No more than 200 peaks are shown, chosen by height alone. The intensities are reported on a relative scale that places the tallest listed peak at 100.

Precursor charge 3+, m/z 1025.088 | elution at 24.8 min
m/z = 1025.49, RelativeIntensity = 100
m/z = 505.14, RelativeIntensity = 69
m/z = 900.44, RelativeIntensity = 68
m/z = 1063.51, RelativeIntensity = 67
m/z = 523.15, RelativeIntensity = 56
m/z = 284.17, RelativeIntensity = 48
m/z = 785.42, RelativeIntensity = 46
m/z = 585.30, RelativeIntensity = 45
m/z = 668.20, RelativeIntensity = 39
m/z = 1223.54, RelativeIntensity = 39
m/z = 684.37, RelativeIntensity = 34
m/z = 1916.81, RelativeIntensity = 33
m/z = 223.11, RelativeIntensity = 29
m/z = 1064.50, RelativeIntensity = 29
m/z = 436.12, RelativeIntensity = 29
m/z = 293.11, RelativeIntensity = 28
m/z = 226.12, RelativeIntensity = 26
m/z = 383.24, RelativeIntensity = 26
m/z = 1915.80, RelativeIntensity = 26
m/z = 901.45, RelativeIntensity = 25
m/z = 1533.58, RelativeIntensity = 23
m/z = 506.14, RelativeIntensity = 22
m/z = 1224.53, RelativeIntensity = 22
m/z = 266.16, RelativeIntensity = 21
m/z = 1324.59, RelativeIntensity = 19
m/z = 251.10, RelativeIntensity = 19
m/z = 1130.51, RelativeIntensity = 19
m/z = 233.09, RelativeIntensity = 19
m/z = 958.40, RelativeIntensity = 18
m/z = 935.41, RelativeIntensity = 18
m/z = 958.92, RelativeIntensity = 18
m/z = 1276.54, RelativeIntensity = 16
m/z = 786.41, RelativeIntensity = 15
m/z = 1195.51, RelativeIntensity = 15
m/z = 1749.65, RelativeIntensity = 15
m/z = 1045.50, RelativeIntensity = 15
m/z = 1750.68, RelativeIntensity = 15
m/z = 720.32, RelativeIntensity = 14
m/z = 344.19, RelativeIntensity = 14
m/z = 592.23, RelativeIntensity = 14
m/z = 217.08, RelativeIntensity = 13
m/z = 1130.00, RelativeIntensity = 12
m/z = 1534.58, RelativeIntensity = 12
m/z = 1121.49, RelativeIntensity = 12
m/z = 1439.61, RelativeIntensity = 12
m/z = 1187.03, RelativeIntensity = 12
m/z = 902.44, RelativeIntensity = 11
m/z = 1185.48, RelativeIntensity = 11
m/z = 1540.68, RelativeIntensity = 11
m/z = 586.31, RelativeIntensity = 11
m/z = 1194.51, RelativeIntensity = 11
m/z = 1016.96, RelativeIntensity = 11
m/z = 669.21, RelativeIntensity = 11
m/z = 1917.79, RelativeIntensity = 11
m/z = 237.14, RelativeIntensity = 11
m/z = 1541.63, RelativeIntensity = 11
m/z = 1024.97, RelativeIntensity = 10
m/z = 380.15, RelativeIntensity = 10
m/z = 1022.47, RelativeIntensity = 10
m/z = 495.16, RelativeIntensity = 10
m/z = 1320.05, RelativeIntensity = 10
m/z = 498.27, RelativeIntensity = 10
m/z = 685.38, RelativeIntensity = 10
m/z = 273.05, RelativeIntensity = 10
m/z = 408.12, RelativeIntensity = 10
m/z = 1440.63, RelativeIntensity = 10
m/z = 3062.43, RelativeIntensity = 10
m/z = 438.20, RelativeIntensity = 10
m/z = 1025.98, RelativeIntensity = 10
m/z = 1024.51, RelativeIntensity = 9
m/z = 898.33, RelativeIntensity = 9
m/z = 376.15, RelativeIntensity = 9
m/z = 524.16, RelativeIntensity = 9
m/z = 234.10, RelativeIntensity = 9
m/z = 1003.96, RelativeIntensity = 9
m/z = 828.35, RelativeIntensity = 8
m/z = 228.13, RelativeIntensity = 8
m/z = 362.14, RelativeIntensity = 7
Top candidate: C(+39.99)EYSYETNKPYDTDTC(+57.02)YDTVSDVHK
Confidence: likely
Precursor neutral mass: 3072.242 Da
What each peak is: 217.08 -> internal DT, 223.11 -> internal YS-28, 233.09 -> internal YS-18, 237.14 -> internal VH, 251.10 -> internal YS, 266.16 -> y(2)-18, 273.05 -> b(2), 284.17 -> y(2), 293.11 -> internal EY, 344.19 -> internal TNK, 362.14 -> internal EYS-18, 376.15 -> internal PYD, 380.15 -> internal EYS, 383.24 -> y(3), 408.12 -> a(3), 436.12 -> b(3), 495.16 -> a(4), 498.27 -> y(4), 505.14 -> b(4)-18, 506.14 -> b(4)-18 13C, 523.15 -> b(4), 585.30 -> y(5), 592.23 -> internal PYDTD, 668.20 -> b(5)-18, 669.21 -> b(5)-18 13C, 684.37 -> y(6), 685.38 -> y(6) 13C, 720.32 -> y(12)^2, 785.42 -> y(7), 828.35 -> y(14)^2, 900.44 -> y(8), 901.45 -> y(8) 13C, 958.40 -> y(16)^2, 1022.47 -> y(17)^2, 1045.50 -> y(9)-18, 1063.51 -> y(9), 1121.49 -> y(19)-17^2, 1130.00 -> y(19)^2, 1130.51 -> y(19)^2 13C, 1194.51 -> y(20)^2, 1223.54 -> y(10), 1324.59 -> y(11), 1439.61 -> y(12), 1533.58 -> b(12), 1534.58 -> b(12) 13C, 1540.68 -> y(13), 1749.65 -> b(14), 1915.80 -> y(16), 1916.81 -> y(16) 13C

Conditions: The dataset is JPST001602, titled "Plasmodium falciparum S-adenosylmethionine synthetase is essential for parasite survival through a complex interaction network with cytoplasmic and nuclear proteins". The sample: organism: Plasmodium falciparum; strain: NF54; extract: streptavidin pull-down of biotinylated proteins; method: nanoLC-MS/MS Orbitrap Exploris 480 DDA positive mode. The peptides come from proteins digested with trypsin. These are HCD spectra.